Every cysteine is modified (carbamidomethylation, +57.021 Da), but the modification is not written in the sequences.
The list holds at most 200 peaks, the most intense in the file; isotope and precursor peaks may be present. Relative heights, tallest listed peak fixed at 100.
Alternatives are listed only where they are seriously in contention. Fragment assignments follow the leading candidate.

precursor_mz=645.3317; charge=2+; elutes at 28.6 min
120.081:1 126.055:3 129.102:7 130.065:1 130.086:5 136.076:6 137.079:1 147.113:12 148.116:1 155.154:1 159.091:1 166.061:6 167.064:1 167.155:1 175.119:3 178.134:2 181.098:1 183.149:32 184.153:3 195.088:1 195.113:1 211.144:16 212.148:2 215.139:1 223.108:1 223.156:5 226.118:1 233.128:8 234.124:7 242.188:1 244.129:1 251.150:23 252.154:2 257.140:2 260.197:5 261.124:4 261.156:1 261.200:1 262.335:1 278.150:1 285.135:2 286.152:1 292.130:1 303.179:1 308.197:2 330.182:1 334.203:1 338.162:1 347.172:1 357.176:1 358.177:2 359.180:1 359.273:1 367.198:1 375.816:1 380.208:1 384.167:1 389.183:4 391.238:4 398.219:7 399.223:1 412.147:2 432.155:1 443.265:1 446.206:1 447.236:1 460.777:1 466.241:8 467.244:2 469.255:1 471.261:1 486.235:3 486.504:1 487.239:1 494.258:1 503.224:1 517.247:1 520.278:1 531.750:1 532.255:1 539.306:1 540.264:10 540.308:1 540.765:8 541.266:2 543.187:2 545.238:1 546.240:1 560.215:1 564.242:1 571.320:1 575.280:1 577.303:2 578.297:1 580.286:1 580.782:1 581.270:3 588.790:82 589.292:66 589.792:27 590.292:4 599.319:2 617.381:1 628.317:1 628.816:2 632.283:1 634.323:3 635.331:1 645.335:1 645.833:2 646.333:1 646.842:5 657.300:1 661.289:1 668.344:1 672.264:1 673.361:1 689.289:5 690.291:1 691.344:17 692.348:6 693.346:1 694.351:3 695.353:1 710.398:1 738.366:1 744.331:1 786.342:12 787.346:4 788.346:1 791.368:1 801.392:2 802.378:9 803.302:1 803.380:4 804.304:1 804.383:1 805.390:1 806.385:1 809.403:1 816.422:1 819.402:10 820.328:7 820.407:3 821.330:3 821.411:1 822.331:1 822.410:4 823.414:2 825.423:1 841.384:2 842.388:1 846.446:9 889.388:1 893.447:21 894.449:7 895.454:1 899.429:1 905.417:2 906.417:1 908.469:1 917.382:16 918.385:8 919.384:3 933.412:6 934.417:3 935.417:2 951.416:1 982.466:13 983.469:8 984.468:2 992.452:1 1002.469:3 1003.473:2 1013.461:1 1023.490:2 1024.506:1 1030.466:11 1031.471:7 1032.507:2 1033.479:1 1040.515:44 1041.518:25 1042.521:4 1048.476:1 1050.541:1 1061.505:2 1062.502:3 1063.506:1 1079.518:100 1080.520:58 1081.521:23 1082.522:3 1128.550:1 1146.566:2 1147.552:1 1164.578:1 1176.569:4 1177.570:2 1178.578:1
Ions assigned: {"147.113": "y1", "260.197": "y2", "391.238": "y3", "520.278": "y4", "577.303": "y5", "634.323": "y6", "691.344": "y7", "819.402": "y8", "982.466": "y9", "1079.518": "y10", "540.264": "y10^2+", "1176.569": "y11", "588.790": "y11^2+", "211.144": "b2", "308.197": "b3", "471.261": "b4", "599.319": "b5", "899.429": "b9", "1030.466": "b10", "129.102": "y1-H2O", "130.086": "y1-NH3", "242.188": "y2-H2O", "801.392": "y8-H2O", "802.378": "y8-NH3", "1061.505": "y10-H2O", "1062.502": "y10-NH3", "531.750": "y10-NH3^2+", "183.149": "a2", "443.265": "a4", "571.320": "a5", "1002.469": "a10", "645.335": "precursor^2+", "195.113": "internal-PP", "233.128": "internal-PY-CO", "261.124": "internal-PY", "292.130": "internal-YQ", "358.177": "internal-PPY", "389.183": "internal-PYQ", "446.206": "internal-PYQG", "486.235": "internal-PPYQ", "503.224": "internal-PYQGG", "136.076": "Y immonium", "137.079": "Y immonium 13C", "148.116": "y1 13C", "184.153": "a2 13C", "212.148": "b2 13C", "261.200": "y2 13C", "359.180": "internal-PPY 13C", "487.239": "internal-PPYQ 13C", "532.255": "y10-NH3^2+ 13C", "540.765": "y10^2+ 13C", "541.266": "y10^2+ 13C2", "589.292": "y11^2+ 13C", "589.792": "y11^2+ 13C2", "590.292": "y11^2+ 13C3", "635.331": "y6 13C", "692.348": "y7 13C", "693.346": "y7 13C2", "803.380": "y8-NH3 13C", "804.383": "y8-NH3 13C2", "820.407": "y8 13C", "821.411": "y8 13C2", "983.469": "y9 13C", "984.468": "y9 13C2", "1003.473": "a10 13C", "1031.471": "b10 13C", "1063.506": "y10-NH3 13C", "1080.520": "y10 13C", "1081.521": "y10 13C2", "1082.522": "y10 13C3"}
ID: LPPYQGGGEMIK (prob. 99%)
Formula: C58H92N14O17S | Calculated mass: 1288.6486 Da | Precursor mass error: +0.2 ppm | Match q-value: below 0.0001 | Taxon: Flavobacterium johnsoniae
Probably mixed in: LHFAQLDYQR [z=2] - y1 175.119, b2 251.150, y2 303.179, b3 398.219, y3 466.241, b4 469.255, y4 581.270, y5 694.351, b6 710.398, y6 822.410, b7 825.423, y7 893.447, y8 1040.515, y9 1177.570

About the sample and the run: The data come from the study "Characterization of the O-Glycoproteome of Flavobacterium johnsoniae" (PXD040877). The material is from Flavobacterium johnsoniae UW101. The enzyme used for digestion was trypsin. Instrument of acquisition: Orbitrap Fusion Lumos.